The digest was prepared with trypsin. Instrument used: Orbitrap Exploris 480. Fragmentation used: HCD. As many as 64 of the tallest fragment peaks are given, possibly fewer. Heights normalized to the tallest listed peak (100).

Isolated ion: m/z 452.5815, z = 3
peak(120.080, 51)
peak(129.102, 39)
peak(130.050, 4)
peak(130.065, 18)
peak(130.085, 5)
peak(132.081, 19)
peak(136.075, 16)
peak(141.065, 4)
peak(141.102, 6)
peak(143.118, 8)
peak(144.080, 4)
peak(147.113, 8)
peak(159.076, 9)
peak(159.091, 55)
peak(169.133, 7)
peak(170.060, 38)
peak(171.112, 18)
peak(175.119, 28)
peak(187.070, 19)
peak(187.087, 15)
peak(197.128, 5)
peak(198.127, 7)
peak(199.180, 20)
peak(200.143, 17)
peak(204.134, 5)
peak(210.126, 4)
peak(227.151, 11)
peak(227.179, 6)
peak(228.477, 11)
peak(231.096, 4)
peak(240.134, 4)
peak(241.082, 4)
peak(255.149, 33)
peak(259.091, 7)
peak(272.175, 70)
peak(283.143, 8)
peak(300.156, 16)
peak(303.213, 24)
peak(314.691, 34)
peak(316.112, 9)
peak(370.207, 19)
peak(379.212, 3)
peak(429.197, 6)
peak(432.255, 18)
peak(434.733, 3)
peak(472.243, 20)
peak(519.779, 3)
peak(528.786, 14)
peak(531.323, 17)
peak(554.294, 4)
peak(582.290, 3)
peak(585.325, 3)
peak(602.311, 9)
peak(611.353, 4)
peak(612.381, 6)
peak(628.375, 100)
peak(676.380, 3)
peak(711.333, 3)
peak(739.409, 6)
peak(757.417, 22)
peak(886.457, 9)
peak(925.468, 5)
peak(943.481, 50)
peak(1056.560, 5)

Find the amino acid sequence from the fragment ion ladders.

At charge 3+, a precursor m/z of 452.5815 gives a neutral mass of 1354.723 Da.

y ladder, starting at 19.018 for water plus a proton, read from the C-terminus:
y1 175.119: +156.101 = R
y2 303.213: +128.094 = K
y3 432.255: +129.042 = E
y4 531.323: +99.068 = V
y5 628.375: +97.052 = P
y6 757.417: +129.042 = E
y7 886.457: +129.040 = E
y8 943.481: +57.024 = G
y9 1056.560: +113.079 = L/I
Final y -> MH+: 299.17 = tentatively L/I + W, order unknown

From these steps alone: [299.17]LGEEPVEKR. I and L are not distinguished.

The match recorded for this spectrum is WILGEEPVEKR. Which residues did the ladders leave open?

WI accounts for the 299.17 gap (calc. 299.163).
The whole peptide comes to 1354.725 Da, against 1354.723 measured.

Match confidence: secure, 99%
Annotation:
y1	175.119
y2	303.213
y3	432.255
y4	531.323
y5	628.375
y5²⁺	314.691
y6	757.417
y6²⁺	379.212
y7	886.457
y8	943.481
y8²⁺	472.243
y9	1056.560
y9²⁺	528.786
y10²⁺	585.325
y5-NH3	611.353
y6-H2O	739.409
y6-H2O²⁺	370.207
y7-H2O²⁺	434.733
y8-H2O	925.468
y9-H2O²⁺	519.779
a2	272.175
int(LG-CO)	143.118
int(GE-CO)	159.076
int(PV-CO)	169.133
int(LG)	171.112
int(GE)	187.070
int(PV)	197.128
int(EE-CO)	231.096
int(EE-H2O)	241.082
int(EE)	259.091
int(LGE)	300.156
int(GEE)	316.112
int(LGEE)	429.197
immonium W	159.091